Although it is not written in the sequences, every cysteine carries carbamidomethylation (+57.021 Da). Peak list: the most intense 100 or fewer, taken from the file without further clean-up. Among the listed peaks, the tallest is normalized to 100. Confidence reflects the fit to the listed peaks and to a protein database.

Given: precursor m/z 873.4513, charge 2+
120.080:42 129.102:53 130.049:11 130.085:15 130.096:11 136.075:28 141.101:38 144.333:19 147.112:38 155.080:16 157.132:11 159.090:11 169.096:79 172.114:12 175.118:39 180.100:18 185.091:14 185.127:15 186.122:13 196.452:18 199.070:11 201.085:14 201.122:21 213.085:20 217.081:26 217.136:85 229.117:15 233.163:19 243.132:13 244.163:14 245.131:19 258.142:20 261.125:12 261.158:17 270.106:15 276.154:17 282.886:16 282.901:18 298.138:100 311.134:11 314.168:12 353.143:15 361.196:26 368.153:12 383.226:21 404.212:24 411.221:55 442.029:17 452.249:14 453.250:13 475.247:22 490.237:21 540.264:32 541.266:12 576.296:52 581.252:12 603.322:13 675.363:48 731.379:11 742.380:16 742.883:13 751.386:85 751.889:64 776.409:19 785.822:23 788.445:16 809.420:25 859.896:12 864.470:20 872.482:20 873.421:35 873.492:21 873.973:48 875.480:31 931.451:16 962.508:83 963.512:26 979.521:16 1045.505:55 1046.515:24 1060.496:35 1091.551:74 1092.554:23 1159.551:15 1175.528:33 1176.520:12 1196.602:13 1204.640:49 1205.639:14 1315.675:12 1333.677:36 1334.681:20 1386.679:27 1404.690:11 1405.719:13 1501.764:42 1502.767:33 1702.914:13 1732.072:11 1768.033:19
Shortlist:
  MIPAELESSIVTAQEK | 99%
Mods: none
Molecular formula: C75H128N18O27S
Calculated mass: 1744.8917 Da
Precursor error: -2.1 ppm
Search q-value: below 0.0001
From protein: Glutamate decarboxylase 3 (gad3, A0A671VKH2)
Residues: 261-276
Taxon: Sparus aurata
Order taken from the database: M1-I2, P3-A4
Ion assignments: y(1) +K 147.112 | y(2) +E 276.154 | y(3) +Q 404.212 | y(4) +A 475.247 | y(5) +T 576.296 | y(6) +V 675.363 | y(7) +I 788.445 | y(8) +S 875.480 | y(9) +S 962.508 | y(10) +E 1091.551 | y(11) +L 1204.640 | y(12) +E 1333.677 | y(14) +PA 1501.764 | y(14) 2+ 751.386 | b(2) +MI 245.131 | y(1)-H2O 129.102 | y(1)-NH3 130.085 | y(2)-H2O 258.142 | y(12)-H2O 1315.675 | y(14)-H2O 2+ 742.380 | a(2) 217.136 | internal PAE 298.138 | internal AEL 314.168 | internal IPAE 411.221 | internal PAELE 540.264 | internal PAELE iso1 541.266 | y(14)-H2O 2+ iso1 742.883 | y(14) 2+ iso1 751.889 | y(9) iso1 963.512 | y(10) iso1 1092.554 | y(11) iso1 1205.639 | y(12) iso1 1334.681 | y(14) iso1 1502.767

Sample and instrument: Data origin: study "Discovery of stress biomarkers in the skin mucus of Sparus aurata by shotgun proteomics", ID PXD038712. Origin (species): Sparus aurata. Sample conditions: material: skin mucus; treatment: repeated net-handling. Enzyme: trypsin. Data were collected on Q Exactive.